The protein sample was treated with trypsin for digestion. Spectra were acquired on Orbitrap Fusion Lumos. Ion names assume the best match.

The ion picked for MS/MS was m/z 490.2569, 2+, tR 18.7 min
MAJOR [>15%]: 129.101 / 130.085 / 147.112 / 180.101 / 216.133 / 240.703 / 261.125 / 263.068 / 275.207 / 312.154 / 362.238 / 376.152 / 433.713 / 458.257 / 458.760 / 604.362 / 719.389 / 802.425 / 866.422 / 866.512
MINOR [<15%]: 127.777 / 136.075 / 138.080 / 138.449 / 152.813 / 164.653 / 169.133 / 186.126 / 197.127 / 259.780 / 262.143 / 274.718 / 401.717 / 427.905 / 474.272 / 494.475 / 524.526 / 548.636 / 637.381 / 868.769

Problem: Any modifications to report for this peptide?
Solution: Yes, specifically oxidation on M2.

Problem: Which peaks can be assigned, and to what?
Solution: 129.101 [y(1)-H2O], 130.085 [y(1)-NH3], 147.112 [y(1)], 197.127 [b(2)-CH4SO], 261.125 [b(2)], 275.207 [y(2)], 312.154 [b(3)-CH4SO], 362.238 [y(3)], 376.152 [b(3)], 401.717 [y(7)-CH4SO 2+], 433.713 [y(7) 2+], 458.257 [precursor-CH4SO 2+], 604.362 [y(5)], 719.389 [y(6)], 802.425 [y(7)-CH4SO], 866.422 [y(7)]

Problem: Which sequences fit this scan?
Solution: IM(+15.99)DLESKK (very high, 99%)